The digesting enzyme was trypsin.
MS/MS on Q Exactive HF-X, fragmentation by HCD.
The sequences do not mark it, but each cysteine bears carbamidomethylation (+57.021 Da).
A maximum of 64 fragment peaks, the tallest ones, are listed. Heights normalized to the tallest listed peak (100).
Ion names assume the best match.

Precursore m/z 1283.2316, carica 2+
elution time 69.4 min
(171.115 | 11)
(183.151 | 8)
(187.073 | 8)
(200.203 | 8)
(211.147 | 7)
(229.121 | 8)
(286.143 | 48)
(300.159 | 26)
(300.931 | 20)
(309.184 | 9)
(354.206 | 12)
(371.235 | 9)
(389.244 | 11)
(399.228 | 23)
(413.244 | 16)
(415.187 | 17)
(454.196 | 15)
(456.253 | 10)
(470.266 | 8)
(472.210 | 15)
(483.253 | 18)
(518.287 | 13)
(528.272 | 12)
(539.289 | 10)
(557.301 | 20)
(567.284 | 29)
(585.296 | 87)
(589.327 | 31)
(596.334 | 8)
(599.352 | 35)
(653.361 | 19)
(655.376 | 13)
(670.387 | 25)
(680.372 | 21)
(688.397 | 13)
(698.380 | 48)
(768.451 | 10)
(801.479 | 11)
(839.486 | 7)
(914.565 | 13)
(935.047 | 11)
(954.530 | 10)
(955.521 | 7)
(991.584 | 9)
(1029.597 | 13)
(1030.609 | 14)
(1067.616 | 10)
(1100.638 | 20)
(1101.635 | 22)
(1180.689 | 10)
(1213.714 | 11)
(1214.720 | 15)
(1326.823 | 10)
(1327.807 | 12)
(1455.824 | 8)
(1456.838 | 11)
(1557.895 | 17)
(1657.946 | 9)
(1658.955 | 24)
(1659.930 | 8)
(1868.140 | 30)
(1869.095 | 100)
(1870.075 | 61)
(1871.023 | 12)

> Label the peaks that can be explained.
389.244 -> y(3); 518.287 -> y(4); 589.327 -> y(5); 688.397 -> y(6); 801.479 -> y(7); 914.565 -> y(8); 1029.597 -> y(9); 1100.638 -> y(10); 1213.714 -> y(11); 1657.946 -> y(15); 171.115 -> b(2); 286.143 -> b(3); 399.228 -> b(4); 456.253 -> b(5); 585.296 -> b(6); 698.380 -> b(7); 371.235 -> y(3)-H2O; 670.387 -> y(6)-H2O; 567.284 -> b(6)-H2O; 680.372 -> b(7)-H2O; 557.301 -> a(6); 183.151 -> LP-CO internal; 187.073 -> GE internal; 211.147 -> LP internal; 229.121 -> ID internal; 300.159 -> LGE internal; 413.244 -> LGEL internal; 415.187 -> DLGE internal; 655.376 -> PITTEL internal; 1030.609 -> y(9) iso1; 1101.635 -> y(10) iso1; 1214.720 -> y(11) iso1

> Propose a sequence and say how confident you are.
GIDLGELPITTELLADLLVAEIEK
Confidence: 99%

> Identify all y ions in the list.
y3, y4, y5, y6, y7, y8, y9, y10, y11 and y15.

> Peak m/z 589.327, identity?
m/z 589.327 is assigned as y(5), that is, the last 5 residues (AEIEK), charge 1+.